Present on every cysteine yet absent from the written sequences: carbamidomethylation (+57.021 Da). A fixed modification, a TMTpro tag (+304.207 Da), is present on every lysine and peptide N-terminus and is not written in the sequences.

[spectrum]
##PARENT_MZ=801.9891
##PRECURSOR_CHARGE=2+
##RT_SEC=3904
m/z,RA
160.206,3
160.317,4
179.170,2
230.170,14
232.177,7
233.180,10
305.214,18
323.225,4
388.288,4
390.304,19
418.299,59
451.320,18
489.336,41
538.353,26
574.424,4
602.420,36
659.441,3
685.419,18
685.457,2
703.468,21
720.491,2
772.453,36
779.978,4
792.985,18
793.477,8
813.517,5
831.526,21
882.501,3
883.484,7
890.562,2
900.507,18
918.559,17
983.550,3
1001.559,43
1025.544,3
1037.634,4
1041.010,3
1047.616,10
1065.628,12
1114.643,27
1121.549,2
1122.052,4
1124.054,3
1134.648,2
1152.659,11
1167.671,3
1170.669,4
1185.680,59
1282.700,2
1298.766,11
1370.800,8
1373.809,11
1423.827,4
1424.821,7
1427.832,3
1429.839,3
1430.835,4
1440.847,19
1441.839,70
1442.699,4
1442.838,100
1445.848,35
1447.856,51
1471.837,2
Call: IALTQSFSK (prob. 0.99)
Elemental formula: C61[13C]14H125N13[15N]4O20
Calculated mass: 1601.9638 Da
Mass error: -0.1 ppm
Share of listed intensity explained: 58%
From protein: Disco interacting protein 2 homolog C (Dip2c, E9PWR4)
Neutral mass: 1601.964 Da
Stretches of unproven order: none
Assigned peaks: 451.320 [y1], 538.353 [y2], 685.419 [y3], 772.453 [y4], 900.507 [y5], 1001.559 [y6], 1114.643 [y7], 1185.680 [y8], 418.299 [b1], 489.336 [b2], 602.420 [b3], 703.468 [b4], 831.526 [b5], 918.559 [b6], 1065.628 [b7], 1152.659 [b8], 882.501 [y5-H2O], 883.484 [y5-NH3], 983.550 [y6-H2O], 1167.671 [y8-H2O], 685.457 [b4-H2O], 813.517 [b5-H2O], 1047.616 [b7-H2O], 1134.648 [b8-H2O], 390.304 [a1], 574.424 [a3], 890.562 [a6], 1037.634 [a7], 792.985 [prec-H2O++], 793.477 [prec-NH3++], 305.214 [tag ion]

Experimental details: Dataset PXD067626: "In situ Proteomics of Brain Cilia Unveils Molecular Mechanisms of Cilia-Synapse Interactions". Derived from Mus musculus. Digest: trypsin. Peptide fragmentation: HCD.